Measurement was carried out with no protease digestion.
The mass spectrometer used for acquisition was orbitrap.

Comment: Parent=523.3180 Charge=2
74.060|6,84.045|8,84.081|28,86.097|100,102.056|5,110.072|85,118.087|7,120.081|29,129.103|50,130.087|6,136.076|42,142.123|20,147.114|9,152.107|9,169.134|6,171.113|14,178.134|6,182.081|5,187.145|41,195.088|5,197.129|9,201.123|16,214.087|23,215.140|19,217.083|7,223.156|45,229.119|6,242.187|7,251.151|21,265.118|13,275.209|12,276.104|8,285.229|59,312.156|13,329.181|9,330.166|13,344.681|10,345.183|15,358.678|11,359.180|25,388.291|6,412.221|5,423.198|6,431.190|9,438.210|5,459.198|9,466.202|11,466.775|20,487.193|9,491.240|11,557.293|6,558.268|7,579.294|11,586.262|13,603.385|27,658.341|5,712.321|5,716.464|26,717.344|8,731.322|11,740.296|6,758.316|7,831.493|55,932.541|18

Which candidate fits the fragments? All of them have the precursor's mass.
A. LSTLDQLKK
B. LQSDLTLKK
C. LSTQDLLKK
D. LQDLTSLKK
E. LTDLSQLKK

E = LTDLSQLKK. The b and y ions that match come to 7 for A, 8 for B, 7 for C, 6 for D and 11 for E.

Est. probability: 0.99
Peak labels: imm(L/I) 86.10; y_7 831.49; y_1-H2O 129.10; a_2 187.15; imm(K-NH3) 84.08; y_5 603.39; y_6 716.46; y_8(2+) 466.78; b_2 215.14; y_8 932.54; b_3 330.17; b_3-H2O 312.16; y_2 275.21; y_1 147.11; internal LSQ 329.18; b_2-H2O 197.13; imm(Q-NH3) 84.05; y_1-NH3 130.09; imm(T) 74.06; y_3 388.29; b_6 658.34